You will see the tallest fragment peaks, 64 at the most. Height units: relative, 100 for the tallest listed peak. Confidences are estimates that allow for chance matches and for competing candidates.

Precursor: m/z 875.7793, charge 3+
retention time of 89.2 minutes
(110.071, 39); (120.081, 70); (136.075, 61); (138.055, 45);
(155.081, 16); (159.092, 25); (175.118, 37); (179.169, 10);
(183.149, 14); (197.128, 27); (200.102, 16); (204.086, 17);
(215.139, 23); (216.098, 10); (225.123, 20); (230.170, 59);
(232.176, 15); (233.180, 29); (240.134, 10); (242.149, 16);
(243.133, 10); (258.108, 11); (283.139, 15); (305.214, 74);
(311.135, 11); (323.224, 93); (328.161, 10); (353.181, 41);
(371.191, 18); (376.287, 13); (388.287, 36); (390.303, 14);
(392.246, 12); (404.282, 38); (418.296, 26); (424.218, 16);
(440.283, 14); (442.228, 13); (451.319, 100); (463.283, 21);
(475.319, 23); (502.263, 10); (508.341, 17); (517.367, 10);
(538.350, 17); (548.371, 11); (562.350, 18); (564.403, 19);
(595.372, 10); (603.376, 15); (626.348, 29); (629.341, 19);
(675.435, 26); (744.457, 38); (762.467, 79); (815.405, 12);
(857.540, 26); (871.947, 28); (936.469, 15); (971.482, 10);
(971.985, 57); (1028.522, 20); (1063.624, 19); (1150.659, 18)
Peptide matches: {"ELQAQIAELQEDFESEK(tmtpro)ASR": "firm"}
Formula: C106[13C]7H182N28[15N]2O41
Theoretical neutral mass: 2624.3254 Da
Error: -3.6 ppm
Matched intensity: 29%
Bond coverage: 10 of 19
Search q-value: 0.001
From protein: Myosin-10 (MYH10, P35580)
Location: 1115-1134
Species: Homo sapiens
Identified fragments:
120.081  Imm-F
175.118  y1+
215.139  a2+
225.123  b2-H2O+
243.133  b2+
305.214  tag ion
328.161  int QAQ
353.181  b3-H2O+
371.191  b3+
424.218  b4-H2O+
442.228  b4+
629.341  y8++
815.405  y11++
871.947  y12++
936.469  y13++
971.985  y14++
1028.522  y15++

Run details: The analysed material came from Homo sapiens. Proteolytic enzyme: trypsin. MS2 spectra: HCD, acquired on Orbitrap Exploris 480.